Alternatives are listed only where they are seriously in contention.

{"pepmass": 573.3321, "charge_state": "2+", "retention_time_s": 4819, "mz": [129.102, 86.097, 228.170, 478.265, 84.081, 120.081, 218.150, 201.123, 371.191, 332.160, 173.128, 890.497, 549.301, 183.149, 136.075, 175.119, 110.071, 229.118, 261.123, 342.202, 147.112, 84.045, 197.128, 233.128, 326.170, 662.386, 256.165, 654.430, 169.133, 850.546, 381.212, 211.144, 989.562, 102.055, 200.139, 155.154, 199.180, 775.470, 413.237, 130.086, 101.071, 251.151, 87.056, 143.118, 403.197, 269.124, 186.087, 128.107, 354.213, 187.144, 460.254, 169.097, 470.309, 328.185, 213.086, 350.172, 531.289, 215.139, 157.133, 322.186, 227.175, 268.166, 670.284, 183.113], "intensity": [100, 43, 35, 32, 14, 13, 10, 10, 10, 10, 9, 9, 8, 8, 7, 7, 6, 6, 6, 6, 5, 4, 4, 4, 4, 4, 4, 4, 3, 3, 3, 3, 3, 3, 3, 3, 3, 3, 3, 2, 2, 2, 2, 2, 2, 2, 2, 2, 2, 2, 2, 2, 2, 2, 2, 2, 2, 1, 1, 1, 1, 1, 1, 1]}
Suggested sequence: (cam)-VVDLLAPYAK [0.90]
Modifications: carbamidomethylation on the N-terminus | Calculated mass: 1144.6492 Da | Precursor error: +0.4 ppm | Explained intensity: 76% | Protein: ATP synthase F(1) complex subunit beta, mitochondrial (ATP5F1B, P06576) | Protein's organism: Homo sapiens
Matched peaks: 147.112 y1; 218.150 y2; 381.212 y3; 478.265 y4; 549.301 y5; 662.386 y6; 775.470 y7; 890.497 y8; 989.562 y9; 256.165 b2; 371.191 b3; 130.086 y1-NH3; 200.139 y2-H2O; 201.123 y2-NH3; 460.254 y4-H2O; 129.102 a1; 228.170 a2; 169.097 internal-AP; 199.180 internal-LL-CO; 227.175 internal-LL; 229.118 internal-DL; 233.128 internal-PY-CO; 261.123 internal-PY; 328.185 internal-VDL; 332.160 internal-APY; 342.202 internal-DLL; 403.197 internal-APYA; 413.237 internal-DLLA; 84.081 K-NH3 immonium; 86.097 L/I immonium; 136.075 Y immonium

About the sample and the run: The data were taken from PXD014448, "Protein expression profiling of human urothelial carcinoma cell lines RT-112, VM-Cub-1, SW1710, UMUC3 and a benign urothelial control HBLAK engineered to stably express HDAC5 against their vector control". Sampled organism(s): Homo sapiens. Recorded for this sample: strain: UM-UC-3; material: cultured cells; genotype: empty vector control; health: urothelial carcinoma; medium: DMEM GlutaMAX with 10% fetal calf serum. Digestion of the proteins employed trypsin. The peptide ions were fragmented by HCD; the mass spectrometer was Q Exactive.